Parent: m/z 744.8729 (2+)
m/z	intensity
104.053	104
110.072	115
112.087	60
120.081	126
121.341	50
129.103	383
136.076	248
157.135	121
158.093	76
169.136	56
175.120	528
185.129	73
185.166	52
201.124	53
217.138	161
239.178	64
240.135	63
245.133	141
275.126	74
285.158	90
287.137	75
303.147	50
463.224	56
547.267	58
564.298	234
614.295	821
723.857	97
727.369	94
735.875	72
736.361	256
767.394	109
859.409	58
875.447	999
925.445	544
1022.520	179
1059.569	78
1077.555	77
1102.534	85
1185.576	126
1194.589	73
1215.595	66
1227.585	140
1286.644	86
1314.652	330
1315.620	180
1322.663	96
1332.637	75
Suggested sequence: MLYRPVDFYER (very strong, 99%)
Mods: none
Molecular formula: C69H101N17O18S
Mass error: +5.5 ppm
Intensity explained: 64%
Bonds covered: 6 of 10
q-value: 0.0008
From protein: Pyridine nucleotide-disulphide oxidoreductase (SAMN02745219_02637, A0A1M6JL04)
Protein positions: 60-70
Residues the ladder does not order: M1-L2, Y3-R4, P5-D7
Peak annotations:
104.05	immonium M
112.09	immonium R-NH3
120.08	immonium F
136.08	immonium Y
158.09	y1-NH3
175.12	y1
217.14	a2
245.13	b2
287.14	y2-NH3
463.22	y7²⁺
547.27	b4-NH3
564.30	b4
614.30	y4
736.36	precursor-NH3²⁺
875.45	b7
925.45	y7
1022.52	b8
1185.58	b9
1227.59	y9-NH3

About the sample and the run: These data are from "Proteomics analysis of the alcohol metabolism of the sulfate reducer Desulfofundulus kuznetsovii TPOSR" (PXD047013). The sample was taken from Desulfofundulus sp. TPOSR. Recorded for this sample: strain: TPOSR (DSM 110707); genome: GCF_011393055.1; material: cells; treatment: lactate (20 mM) as electron donor; time: mid-exponential phase. The enzyme used for digestion was trypsin. Recorded with HCD fragmentation (instrument: Orbitrap Exploris 480).